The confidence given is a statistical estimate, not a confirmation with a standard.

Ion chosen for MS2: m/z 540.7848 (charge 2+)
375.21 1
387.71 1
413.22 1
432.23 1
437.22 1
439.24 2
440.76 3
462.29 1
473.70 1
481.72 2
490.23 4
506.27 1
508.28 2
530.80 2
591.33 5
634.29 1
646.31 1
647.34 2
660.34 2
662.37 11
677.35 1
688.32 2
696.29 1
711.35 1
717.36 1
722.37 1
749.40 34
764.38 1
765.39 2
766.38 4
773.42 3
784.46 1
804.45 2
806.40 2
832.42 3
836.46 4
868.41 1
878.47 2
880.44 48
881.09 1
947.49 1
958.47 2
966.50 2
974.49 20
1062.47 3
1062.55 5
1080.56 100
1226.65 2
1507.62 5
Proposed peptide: SLMSAEK(+86.04)TK
ID confidence: 0.55
Next best: SLMSAEKTK(+86.04), 0.30
Taxon: Mus musculus
Annotated peaks for the first candidate:
462.29  y(3)
490.23  b(5)
591.33  y(4)
662.37  y(5)
749.40  y(6)
880.44  y(7)
1080.56  p

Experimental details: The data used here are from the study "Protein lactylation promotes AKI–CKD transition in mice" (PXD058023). The sample was obtained from Mus musculus. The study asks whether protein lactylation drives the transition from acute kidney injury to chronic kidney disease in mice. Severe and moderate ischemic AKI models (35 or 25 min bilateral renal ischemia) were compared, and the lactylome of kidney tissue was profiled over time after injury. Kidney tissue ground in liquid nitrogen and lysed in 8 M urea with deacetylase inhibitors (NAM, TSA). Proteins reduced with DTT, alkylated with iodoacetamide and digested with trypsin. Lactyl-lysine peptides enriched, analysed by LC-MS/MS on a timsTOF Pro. Protease: trypsin. Acquired on timsTOF Pro. The software merged each recognised isotope cluster into one peak at charge 1.